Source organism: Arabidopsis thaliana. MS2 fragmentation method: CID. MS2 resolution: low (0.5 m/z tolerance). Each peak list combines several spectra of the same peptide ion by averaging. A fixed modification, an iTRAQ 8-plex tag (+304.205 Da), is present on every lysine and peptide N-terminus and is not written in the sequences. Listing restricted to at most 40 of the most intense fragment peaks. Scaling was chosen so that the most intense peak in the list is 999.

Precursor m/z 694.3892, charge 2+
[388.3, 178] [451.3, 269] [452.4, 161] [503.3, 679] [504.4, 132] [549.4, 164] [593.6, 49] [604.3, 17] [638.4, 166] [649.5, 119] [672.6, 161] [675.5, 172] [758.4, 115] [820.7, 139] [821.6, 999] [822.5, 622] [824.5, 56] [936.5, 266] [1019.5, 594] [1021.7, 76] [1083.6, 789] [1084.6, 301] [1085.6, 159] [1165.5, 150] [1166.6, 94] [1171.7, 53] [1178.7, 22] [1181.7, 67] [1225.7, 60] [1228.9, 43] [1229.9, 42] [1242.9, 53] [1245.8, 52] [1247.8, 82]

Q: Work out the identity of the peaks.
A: 451.3 y1 +K, 649.5 y3 +TP, 821.6 y5 +AT, 936.5 y6 +D, 638.4 b3 +M[Oxidation]DA, 549.4 b2-H2O, 822.5 y5 M+1

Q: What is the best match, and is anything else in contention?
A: M[Oxidation]DATTPK
Assignment confidence: firm